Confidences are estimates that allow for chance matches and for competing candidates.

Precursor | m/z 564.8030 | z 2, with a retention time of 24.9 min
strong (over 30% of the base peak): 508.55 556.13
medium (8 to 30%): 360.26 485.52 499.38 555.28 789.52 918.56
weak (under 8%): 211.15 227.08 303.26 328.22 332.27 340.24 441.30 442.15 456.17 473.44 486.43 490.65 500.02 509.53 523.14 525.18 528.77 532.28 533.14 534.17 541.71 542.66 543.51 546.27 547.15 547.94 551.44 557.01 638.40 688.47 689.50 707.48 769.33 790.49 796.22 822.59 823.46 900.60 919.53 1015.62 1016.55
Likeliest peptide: IPETQSLGQR
Confidence: almost certain
Precursor mass error: -1.8 ppm | Backbone bonds with an ion: 6 of 9 | Neutral mass: 1127.591 Da | Residues whose order the peaks leave open: Q5-S6, G8-R10
Labelled peaks:
340.24 → b3
360.26 → y3
473.44 → y4
499.38 → y9-H2O(2+)
508.55 → y9(2+)
556.13 → parent-H2O(2+)
688.47 → y6
689.50 → y6 13C
789.52 → y7
790.49 → y7 13C
918.56 → y8
919.53 → y8 13C
1015.62 → y9
1016.55 → y9 13C

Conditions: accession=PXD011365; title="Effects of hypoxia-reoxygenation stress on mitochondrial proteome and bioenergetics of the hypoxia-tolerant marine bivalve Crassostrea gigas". Sample species: Magallana gigas. The study asks how hypoxia-reoxygenation stress changes mitochondrial function and the mitochondrial proteome and phosphoproteome of the hypoxia-tolerant Pacific oyster. Gill mitochondria from oysters exposed to normoxia (control), 24 h hypoxia, or hypoxia followed by 1 h reoxygenation were analysed. Total mitochondrial proteome (n=3 per condition) and phosphoprotein-enriched fractions (n=5 per condition) were measured. Recorded for this sample: material: gill mitochondria. Digestion: trypsin. Fragmented using CID. Low-resolution MS/MS; allow 0.5 m/z on fragment masses.